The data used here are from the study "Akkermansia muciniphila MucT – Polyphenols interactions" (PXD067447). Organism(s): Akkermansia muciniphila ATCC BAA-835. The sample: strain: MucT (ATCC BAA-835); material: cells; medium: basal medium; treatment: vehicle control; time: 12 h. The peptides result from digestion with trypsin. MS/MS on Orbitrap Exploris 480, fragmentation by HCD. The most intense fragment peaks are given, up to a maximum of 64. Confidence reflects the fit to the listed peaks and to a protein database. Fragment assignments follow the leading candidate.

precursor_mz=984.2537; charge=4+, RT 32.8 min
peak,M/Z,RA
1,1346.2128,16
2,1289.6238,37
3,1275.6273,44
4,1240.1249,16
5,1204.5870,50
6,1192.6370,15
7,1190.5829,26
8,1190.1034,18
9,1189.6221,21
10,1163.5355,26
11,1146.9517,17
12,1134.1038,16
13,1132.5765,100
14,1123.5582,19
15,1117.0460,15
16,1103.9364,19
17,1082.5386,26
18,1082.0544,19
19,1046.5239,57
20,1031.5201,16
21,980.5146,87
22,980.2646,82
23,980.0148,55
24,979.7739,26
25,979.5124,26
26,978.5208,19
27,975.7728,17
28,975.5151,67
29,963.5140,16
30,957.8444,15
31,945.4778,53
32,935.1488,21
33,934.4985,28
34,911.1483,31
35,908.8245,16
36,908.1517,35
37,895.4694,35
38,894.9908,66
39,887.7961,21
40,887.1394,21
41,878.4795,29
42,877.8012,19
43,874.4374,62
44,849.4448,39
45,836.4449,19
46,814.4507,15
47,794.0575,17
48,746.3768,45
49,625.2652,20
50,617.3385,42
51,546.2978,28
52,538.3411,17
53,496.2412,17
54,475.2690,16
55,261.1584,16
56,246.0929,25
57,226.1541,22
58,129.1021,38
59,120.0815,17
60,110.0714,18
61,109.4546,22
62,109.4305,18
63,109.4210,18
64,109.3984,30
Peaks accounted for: 475.2690 (y4), 546.2978 (y5 +A), 617.3385 (y6 +A), 746.3768 (y7 +E), 874.4374 (y8 +Q), 945.4778 (y9 +A), 1046.5239 (y10 +T), 1204.5870 (y12 +AS), 1275.6273 (y13 +A), 1346.2128 (y26²⁺), 1103.9364 (y31³⁺), 1146.9517 (y32³⁺ +E), 1192.6370 (y33³⁺ +H), 246.0929 (b2 +MN), 496.2412 (b4 +IH), 625.2652 (b5 +E), 1082.0544 (b18²⁺), 1132.5765 (b19²⁺ +T), 849.4448 (b22³⁺ +PKG), 887.1394 (b23³⁺ +I), 934.4985 (b25³⁺ +AA), 963.5140 (b26³⁺ +S), 1123.5582 (b19-H2O²⁺), 979.7739 (parent-H2O⁴⁺), 980.0148 (parent-NH3⁴⁺), 538.3411 (int. PKGIAA), 110.0714 (immonium H), 120.0815 (immonium F), 980.2646 (parent-NH3⁴⁺ isotope), 980.5146 (parent-NH3⁴⁺ 2nd isotope)
Shortlist: {"MNIHEYQAKQLFERFGVATPKGIAASTAQEAAQTAR": "99%"}
Chemical formula: C172H273N51O53S; Monoisotopic mass: 3932.9956 Da; Precursor mass error: -2.5 ppm; Intensity explained: 56%; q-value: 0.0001; Protein: Succinate--CoA ligase [ADP-forming] subunit beta (sucC, B2UMH5); Taxon: Akkermansia muciniphila; Order not shown by the fragments: M1-N2, Y6-Q10, L11-A18, P20-G22, Q33-R36